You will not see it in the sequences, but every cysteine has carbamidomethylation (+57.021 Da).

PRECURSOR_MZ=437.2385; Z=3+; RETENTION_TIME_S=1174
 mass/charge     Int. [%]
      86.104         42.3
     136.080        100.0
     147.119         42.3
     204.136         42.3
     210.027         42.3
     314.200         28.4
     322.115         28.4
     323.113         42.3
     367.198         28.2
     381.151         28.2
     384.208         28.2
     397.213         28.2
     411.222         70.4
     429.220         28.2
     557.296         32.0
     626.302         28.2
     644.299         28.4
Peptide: RNASQSISVYGK [0.90]
Modified residues: none
Matched intensity: 42%
Order not fixed by the main ion series: R1-N2, A3-S4, Q5-S6, I7-V9, G11-K12
Fragment annotation:
y2 204.136
y3 367.198
b2 2+ 136.080
b4 429.220
b6 644.299
b6-H2O 626.302
a3 314.200

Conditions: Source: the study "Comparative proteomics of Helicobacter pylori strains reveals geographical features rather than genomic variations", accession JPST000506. Experimental condition: organism: Helicobacter pylori. Digestion: trypsin.